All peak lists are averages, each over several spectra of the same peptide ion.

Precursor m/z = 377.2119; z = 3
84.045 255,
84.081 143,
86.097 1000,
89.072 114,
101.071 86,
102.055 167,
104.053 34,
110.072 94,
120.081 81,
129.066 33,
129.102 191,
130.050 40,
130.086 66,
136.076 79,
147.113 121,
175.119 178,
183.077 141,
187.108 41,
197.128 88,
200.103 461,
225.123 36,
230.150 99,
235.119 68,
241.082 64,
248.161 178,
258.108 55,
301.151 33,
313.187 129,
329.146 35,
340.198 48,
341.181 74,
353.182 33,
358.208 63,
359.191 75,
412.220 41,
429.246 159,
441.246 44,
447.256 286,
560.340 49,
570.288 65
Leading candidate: AQLQEIAQTK
Confidence in the match: 99%
Modified residues: none; Chemical formula: C48H84N14O17; Explained intensity: 77%; Cleavages seen: 7 of 9; Source protein: Large ribosomal subunit protein uL11 (rplK, P0A7J7); Position in protein: 104-113; Organism: Escherichia coli
Fragment ions:
- 86.097: immonium L/I
- 200.103: b2
- 447.256: y4
- 84.045: immonium E-H2O
- 129.102: y1-H2O
- 248.161: y2
- 102.055: immonium E
- 429.246: y4-H2O
- 84.081: immonium K-NH3
- 183.077: b2-NH3
- 313.187: b3
- 147.113: y1
- 230.150: y2-H2O
- 101.071: immonium Q
- 359.191: y3-NH3
- 130.086: y1-NH3
- 570.288: b5
- 358.208: y3-H2O
- 258.108: internal QE
- 560.340: y5
- 441.246: b4
- 301.151: internal AQT

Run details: The sample material stems from Escherichia coli. Spectra were acquired by HCD fragmentation.